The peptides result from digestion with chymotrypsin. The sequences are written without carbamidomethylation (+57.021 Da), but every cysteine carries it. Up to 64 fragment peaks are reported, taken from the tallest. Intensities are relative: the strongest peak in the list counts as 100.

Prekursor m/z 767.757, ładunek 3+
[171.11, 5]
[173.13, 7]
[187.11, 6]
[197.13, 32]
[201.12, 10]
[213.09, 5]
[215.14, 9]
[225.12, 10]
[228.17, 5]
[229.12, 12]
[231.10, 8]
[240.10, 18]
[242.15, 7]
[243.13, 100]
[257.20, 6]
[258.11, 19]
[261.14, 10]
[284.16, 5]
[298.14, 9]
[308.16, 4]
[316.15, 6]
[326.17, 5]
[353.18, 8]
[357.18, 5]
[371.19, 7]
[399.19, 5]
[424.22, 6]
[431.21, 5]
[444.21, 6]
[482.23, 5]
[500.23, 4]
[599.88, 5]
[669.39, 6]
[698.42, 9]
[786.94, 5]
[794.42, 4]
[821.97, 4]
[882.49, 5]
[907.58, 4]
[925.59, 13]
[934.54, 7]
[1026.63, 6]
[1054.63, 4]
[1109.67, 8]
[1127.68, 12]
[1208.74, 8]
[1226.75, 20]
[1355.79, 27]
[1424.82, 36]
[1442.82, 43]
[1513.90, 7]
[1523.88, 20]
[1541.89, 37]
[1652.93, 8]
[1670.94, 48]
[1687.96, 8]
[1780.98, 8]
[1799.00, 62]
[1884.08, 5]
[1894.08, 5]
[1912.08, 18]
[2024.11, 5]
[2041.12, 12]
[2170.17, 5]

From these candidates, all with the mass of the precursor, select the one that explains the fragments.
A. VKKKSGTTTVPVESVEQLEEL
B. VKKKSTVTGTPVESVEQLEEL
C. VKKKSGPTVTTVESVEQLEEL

C (VKKKSGPTVTTVESVEQLEEL). Matching the b and y ions to the spectrum gives 12 for A, 12 for B and 14 for C.

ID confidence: 99%
Ions assigned:
  243.13 y2-H2O
  1799.00 b17
  1670.94 b16
  1442.82 b14
  1541.89 b15
  1424.82 b14-H2O
  1355.79 b13
  1226.75 b12
  1523.88 b15-H2O
  258.11 EQ internal
  240.10 EQ-H2O internal
  1912.08 b18
  925.59 b9
  2041.12 b19
  229.12 VE internal
  1127.68 b11
  261.14 y2
  201.12 TV internal
  298.14 VES-H2O internal
  353.18 EQL-H2O internal
  1109.67 b11-H2O
  1208.74 b12-H2O
  1780.98 b17-H2O
  1652.93 b16-H2O
  1513.90 a15
  371.19 EQL internal
  173.13 TV-CO internal
  242.15 QL internal
  316.15 VES internal
  444.21 SVEQ internal
  1026.63 b10
  187.11 SV internal
  669.39 b13-H2O^2
  257.20 KK internal
  1894.08 b18-H2O
  1884.08 a18
  2170.17 b20
  2024.11 b19-NH3
  357.18 VEQ internal
  228.17 b2
  431.21 TTVE internal
  500.23 EQLE internal
  907.58 b9-H2O